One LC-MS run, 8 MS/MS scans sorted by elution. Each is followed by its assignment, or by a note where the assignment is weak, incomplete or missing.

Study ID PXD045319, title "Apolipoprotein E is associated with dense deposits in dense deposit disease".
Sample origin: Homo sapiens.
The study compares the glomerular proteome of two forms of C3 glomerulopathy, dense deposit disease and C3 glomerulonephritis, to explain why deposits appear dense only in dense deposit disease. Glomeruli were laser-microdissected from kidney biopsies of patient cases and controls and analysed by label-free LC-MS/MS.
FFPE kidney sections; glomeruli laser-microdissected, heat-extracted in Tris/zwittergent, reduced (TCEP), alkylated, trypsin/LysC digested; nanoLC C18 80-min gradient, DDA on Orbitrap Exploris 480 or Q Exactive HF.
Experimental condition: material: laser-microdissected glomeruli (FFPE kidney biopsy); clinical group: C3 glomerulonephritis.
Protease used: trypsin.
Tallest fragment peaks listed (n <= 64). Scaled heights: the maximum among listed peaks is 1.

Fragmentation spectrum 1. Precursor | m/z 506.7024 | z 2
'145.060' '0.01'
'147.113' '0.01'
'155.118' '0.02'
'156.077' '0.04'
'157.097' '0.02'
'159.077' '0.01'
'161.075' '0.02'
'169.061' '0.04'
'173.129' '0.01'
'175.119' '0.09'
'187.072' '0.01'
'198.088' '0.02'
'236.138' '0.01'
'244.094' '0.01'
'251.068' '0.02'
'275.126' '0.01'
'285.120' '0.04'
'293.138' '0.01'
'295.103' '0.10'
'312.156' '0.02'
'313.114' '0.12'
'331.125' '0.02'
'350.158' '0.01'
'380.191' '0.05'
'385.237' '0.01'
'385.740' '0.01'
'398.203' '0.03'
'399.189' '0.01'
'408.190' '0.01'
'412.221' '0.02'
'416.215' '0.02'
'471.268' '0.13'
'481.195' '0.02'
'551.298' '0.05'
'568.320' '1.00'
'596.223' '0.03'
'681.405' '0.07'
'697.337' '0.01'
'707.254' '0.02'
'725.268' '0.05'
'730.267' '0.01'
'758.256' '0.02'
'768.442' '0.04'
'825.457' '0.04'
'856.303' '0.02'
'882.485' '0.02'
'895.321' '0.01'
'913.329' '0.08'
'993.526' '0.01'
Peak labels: 156.077 (y1), 293.138 (y2), 350.158 (y3), 481.195 (y4), 596.223 (y5), 725.268 (y6), 856.303 (y7), 913.329 (y8), 157.097 (b2), 275.126 (y2-18), 707.254 (y6-18), 895.321 (y8-18)
Candidates, best first:
- VGMEDMGHH [90%]
Mods: none
Likely co-fragmented peptide: EGGSLPPQAR (2+, m/z 506.26): 175.119 (y1), 187.072 (b2), 244.094 (b3), 331.125 (b4), 471.268 (y4), 568.320 (y5), 681.405 (y6), 768.442 (y7), 825.457 (y8), 882.485 (y9)

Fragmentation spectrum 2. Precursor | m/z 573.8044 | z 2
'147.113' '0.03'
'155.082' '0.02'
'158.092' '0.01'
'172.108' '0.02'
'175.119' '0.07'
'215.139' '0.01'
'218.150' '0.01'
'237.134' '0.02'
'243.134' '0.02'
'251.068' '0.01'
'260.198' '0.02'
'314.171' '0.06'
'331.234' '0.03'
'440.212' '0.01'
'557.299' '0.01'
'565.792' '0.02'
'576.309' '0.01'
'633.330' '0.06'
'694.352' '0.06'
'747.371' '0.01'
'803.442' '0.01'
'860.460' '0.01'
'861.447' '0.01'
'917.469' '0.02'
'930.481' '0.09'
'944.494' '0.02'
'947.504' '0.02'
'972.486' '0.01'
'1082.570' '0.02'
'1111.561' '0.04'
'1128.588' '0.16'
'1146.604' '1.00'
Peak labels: 175.119 (y1), 694.352 (y6), 947.504 (y8), 972.486 (b9), 158.092 (y1-17), 930.481 (y8-17), 172.108 (a2), 944.494 (a9), 1146.604 (parent)
Candidates, best first:
- QAPRPSFSTR [90%]
Mods: none

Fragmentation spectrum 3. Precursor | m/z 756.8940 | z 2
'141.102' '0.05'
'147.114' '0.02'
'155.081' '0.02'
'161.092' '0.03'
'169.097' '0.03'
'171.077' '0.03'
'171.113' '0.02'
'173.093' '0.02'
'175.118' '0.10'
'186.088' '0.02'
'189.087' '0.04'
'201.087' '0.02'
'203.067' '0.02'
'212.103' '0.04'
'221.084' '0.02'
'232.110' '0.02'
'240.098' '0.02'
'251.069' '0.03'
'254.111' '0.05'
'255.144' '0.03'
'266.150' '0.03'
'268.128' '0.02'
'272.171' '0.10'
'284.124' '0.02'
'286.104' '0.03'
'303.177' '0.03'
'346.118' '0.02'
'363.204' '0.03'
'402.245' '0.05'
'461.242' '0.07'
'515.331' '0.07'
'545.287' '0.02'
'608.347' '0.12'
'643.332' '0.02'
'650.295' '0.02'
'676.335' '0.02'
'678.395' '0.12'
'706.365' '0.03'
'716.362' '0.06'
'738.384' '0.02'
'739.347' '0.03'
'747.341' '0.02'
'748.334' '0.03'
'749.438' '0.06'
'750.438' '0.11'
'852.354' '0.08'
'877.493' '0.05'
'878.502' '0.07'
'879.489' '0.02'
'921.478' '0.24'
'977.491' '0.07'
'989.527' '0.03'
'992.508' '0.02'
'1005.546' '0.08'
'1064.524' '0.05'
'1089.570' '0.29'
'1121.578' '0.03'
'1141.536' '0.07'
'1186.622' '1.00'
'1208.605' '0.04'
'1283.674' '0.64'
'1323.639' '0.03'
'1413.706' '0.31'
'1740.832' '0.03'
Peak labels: 175.118 (y1), 272.171 (y2), 608.347 (y6), 921.478 (y9), 461.242 (y9^2), 992.508 (y10), 1089.570 (y11), 545.287 (y11^2), 1186.622 (y12), 1283.674 (y13), 255.144 (y2-17), 212.103 (b3-18), 141.102 (internal-AP-28), 169.097 (internal-AP), 266.150 (internal-APP), 363.204 (internal-APPP)
Candidates, best first:
- ASAPPPAPSEPPAAPR [99%]
Mods: none
Likely co-fragmented peptide: TSDSDQQAYLVQR (2+, m/z 755.86): 189.087 (b2), 303.177 (y2), 402.245 (y3), 515.331 (y4), 678.395 (y5), 877.493 (y7), 1005.546 (y8)

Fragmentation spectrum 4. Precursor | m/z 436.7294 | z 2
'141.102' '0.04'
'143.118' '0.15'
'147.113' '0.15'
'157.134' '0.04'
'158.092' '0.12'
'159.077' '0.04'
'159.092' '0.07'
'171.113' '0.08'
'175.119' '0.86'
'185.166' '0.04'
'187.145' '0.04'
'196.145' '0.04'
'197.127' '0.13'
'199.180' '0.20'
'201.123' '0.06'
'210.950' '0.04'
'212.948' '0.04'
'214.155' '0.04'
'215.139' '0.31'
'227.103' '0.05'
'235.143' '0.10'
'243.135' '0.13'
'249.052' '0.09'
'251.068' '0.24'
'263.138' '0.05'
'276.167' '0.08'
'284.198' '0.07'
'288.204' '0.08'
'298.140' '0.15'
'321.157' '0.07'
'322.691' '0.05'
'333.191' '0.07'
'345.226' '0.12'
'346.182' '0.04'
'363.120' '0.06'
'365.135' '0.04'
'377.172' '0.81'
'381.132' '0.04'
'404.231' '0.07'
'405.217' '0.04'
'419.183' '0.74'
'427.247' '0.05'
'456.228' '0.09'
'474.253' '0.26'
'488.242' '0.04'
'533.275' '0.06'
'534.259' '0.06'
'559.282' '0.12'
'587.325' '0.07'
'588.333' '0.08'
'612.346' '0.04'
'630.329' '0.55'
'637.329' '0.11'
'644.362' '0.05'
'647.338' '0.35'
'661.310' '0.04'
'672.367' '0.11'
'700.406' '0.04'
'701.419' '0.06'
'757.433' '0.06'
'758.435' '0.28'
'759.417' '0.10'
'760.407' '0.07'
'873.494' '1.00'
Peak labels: 147.113 (y1), 333.191 (y2), 404.231 (y3), 533.275 (y4), 630.329 (y5), 243.135 (b2), 215.139 (a2), 159.092 (immonium W)
Candidates, best first:
- LEPEAWK [95%]
Mods: none
Likely co-fragmented peptide: IGLIQGNR (2+, m/z 435.76): 171.113 (b2), 175.119 (y1), 284.198 (b3), 346.182 (y3), 587.325 (y5), 757.433 (y7)

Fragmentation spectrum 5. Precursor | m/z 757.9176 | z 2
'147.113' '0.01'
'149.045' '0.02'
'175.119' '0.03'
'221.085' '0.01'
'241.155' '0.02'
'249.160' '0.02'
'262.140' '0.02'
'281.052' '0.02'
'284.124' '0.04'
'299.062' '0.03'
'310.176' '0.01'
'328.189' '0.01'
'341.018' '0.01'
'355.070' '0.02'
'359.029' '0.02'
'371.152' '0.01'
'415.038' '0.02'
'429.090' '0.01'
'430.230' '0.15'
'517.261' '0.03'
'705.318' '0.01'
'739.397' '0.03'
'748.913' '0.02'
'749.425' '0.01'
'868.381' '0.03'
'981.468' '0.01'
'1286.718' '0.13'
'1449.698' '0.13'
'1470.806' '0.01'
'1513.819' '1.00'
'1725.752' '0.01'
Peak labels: 175.119 (y1), 1286.718 (y13), 748.913 (parent-18^2)
Candidates, best first:
- LDLTGTSGTAVPARR [60%]
- other [40%]

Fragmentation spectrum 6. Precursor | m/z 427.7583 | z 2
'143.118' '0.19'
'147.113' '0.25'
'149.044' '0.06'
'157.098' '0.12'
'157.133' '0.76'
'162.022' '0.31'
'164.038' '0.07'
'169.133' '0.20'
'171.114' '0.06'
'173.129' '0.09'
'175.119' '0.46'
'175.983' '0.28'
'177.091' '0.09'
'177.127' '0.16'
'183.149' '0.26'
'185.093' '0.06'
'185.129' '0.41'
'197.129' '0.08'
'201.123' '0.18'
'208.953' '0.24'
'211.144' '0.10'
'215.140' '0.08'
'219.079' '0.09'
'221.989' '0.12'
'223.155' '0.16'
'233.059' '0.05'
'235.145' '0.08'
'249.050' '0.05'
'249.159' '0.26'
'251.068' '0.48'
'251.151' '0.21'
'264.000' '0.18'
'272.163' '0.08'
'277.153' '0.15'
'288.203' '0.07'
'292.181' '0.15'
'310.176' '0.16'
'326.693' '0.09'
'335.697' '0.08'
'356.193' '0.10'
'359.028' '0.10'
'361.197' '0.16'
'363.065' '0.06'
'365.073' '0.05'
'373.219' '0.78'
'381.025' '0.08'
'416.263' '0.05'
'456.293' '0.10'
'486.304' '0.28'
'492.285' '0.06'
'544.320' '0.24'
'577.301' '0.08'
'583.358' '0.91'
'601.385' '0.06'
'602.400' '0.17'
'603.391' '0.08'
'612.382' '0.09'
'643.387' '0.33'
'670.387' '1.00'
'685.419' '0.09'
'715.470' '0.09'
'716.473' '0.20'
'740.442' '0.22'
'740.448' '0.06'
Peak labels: 175.119 (y1), 373.219 (y3), 486.304 (y4), 583.358 (y5), 292.181 (y5^2), 670.387 (y6), 335.697 (y6^2), 185.129 (b2), 272.163 (b3), 356.193 (y3-17), 235.145 (y4-17^2), 326.693 (y6-18^2), 157.133 (a2), 157.098 (internal-SP-28), 173.129 (internal-LS-28), 183.149 (internal-PL-28), 185.093 (internal-SP), 201.123 (internal-LS), 211.144 (internal-PL)
Candidates, best first:
- ALSPLPTR [98%]
Mods: none

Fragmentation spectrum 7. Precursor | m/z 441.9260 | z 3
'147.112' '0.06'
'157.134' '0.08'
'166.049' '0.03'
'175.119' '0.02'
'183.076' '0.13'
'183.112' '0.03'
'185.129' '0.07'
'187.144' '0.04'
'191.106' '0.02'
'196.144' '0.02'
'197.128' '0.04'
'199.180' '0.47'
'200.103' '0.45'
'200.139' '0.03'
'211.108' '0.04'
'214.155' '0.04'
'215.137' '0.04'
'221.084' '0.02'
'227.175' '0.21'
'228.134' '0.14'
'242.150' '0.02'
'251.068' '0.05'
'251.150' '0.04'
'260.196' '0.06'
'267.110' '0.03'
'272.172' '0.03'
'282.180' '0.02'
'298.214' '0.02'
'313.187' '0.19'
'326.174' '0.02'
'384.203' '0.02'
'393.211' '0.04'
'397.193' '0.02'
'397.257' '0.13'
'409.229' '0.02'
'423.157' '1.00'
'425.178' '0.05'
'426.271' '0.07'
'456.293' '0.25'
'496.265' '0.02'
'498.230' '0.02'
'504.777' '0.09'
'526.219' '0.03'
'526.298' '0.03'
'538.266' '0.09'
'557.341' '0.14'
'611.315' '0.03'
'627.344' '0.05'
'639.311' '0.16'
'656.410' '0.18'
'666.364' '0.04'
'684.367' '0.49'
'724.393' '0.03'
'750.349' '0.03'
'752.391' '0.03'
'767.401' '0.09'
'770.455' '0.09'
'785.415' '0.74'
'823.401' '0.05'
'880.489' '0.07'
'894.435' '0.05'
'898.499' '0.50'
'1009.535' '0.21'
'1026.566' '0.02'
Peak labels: 147.112 (y1), 260.196 (y2), 397.257 (y3), 526.298 (y4), 627.344 (y5), 684.367 (y6), 785.415 (y7), 393.211 (y7^2), 898.499 (y8), 1026.566 (y9), 227.175 (b2), 298.214 (b3), 426.271 (b4), 767.401 (y7-18), 384.203 (y7-18^2), 880.489 (y8-18), 1009.535 (y9-17), 504.777 (y9-18^2), 199.180 (a2), 157.134 (internal-LA-28), 185.129 (internal-LA), 187.144 (internal-IT-28), 197.128 (internal-IT-18), 200.103 (internal-AQ), 214.155 (internal-QI-28), 215.137 (internal-IT), 242.150 (internal-QI), 251.150 (internal-HL), 267.110 (internal-EH), 313.187 (internal-LAQ), 425.178 (internal-GTEH)
Candidates, best first:
- ILAQITGTEHLK [99%]
Mods: none

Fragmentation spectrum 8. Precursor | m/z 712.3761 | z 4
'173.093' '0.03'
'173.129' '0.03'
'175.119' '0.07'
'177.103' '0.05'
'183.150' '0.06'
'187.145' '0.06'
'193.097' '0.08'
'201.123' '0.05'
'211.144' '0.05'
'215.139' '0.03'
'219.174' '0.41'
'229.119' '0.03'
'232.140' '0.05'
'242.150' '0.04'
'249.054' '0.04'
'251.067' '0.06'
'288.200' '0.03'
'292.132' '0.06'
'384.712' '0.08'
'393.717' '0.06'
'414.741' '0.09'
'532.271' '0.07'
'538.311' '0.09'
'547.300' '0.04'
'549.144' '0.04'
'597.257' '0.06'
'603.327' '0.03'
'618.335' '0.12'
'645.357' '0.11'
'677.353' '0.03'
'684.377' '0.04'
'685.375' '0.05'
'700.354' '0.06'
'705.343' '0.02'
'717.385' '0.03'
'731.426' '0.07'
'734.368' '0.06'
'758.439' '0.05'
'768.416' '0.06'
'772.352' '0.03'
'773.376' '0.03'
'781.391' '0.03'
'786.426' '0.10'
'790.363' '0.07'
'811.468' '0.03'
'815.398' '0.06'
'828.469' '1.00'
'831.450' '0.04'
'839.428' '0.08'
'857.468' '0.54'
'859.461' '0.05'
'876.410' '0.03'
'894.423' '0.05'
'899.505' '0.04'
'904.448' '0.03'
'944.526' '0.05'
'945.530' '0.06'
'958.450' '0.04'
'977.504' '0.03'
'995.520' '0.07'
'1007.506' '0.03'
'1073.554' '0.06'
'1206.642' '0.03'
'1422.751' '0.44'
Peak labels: 175.119 (y1), 547.300 (y4), 618.335 (y5), 731.426 (y6), 828.469 (y7), 414.741 (y7^2), 899.505 (y8), 995.520 (y18^2), 538.311 (b5), 685.375 (b6), 786.426 (b7), 393.717 (b7^2), 857.468 (b8), 839.428 (y15-17^2), 768.416 (b7-18), 384.712 (b7-18^2), 700.354 (b13-17^2), 815.398 (b15-17^2), 173.093 (internal-TA), 173.129 (internal-LS-28), 183.150 (internal-PL-28), 187.145 (internal-TL-28), 201.123 (internal-LS), 211.144 (internal-PL), 215.139 (internal-TL)
Candidates, best first:
- RPLGNFTAPPTYTETLSTAPLASWVR [90%]
Mods: none